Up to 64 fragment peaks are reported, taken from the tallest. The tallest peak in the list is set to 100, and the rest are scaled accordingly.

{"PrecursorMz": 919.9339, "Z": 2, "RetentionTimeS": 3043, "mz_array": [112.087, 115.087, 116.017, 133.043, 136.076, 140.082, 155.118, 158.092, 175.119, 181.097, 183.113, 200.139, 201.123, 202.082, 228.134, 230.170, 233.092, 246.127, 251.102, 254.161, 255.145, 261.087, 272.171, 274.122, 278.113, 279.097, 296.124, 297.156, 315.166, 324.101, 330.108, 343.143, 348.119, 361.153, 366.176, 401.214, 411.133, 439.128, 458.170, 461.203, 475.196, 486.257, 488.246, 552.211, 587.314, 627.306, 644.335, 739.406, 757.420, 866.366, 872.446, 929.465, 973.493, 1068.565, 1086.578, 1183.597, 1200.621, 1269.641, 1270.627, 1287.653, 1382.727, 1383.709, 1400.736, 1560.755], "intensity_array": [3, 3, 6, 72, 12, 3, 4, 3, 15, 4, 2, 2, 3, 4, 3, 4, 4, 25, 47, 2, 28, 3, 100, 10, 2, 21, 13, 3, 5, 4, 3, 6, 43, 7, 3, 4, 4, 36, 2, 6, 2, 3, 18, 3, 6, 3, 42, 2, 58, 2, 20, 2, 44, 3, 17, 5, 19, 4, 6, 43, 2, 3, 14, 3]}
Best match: DYC[Carbamidomethyl]LSNLTDIGVSEPR (secure)
Molecular formula: C77H123N21O29S; Precursor error: +0.9 ppm; Matched intensity: 88%; Cleavages seen: 14 of 15; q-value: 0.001; Protein match: Interferon gamma inducible protein, isoform CRA_a (Ifi47, A6HDU9); Precursor neutral mass: 1837.853 Da; Stretches of unproven order: D1-Y2
Ions assigned: {"112.087": "imm R-NH3", "133.043": "imm C(cam)", "136.076": "imm Y", "158.092": "y1-NH3", "175.119": "y1", "183.113": "int. LS-H2O", "200.139": "int. NL-CO", "201.123": "int. LS", "202.082": "int. SN", "228.134": "int. NL", "246.127": "int. C[Carbamidomethyl]L-CO", "251.102": "a2", "254.161": "y2-H2O", "255.145": "y2-NH3", "261.087": "b2-H2O", "272.171": "y2", "274.122": "int. C[Carbamidomethyl]L", "279.097": "b2", "297.156": "int. LSN-H2O", "315.166": "int. LSN", "324.101": "int. YC[Carbamidomethyl]", "343.143": "int. C[Carbamidomethyl]LS-H2O", "361.153": "int. C[Carbamidomethyl]LS", "401.214": "y3", "411.133": "a3", "439.128": "b3", "475.196": "int. C[Carbamidomethyl]LSN", "488.246": "y4", "552.211": "b4", "587.314": "y5", "627.306": "y6-NH3", "644.335": "y6", "739.406": "y7-H2O", "757.420": "y7", "866.366": "b7", "872.446": "y8", "973.493": "y9", "1068.565": "y10-H2O", "1086.578": "y10", "1183.597": "y11-NH3", "1200.621": "y11", "1269.641": "y12-H2O", "1270.627": "y12-NH3", "1287.653": "y12", "1382.727": "y13-H2O", "1383.709": "y13-NH3", "1400.736": "y13", "1560.755": "y14"}

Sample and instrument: This sample is of Rattus norvegicus origin. Heated tissue or blood lysates processed with modified SP3, trypsin digestion, TMT10 labelling; shotgun LC-MS/MS on Q Exactive and Orbitrap Fusion Lumos. Digestion protease: trypsin. Fragmentation method: HCD.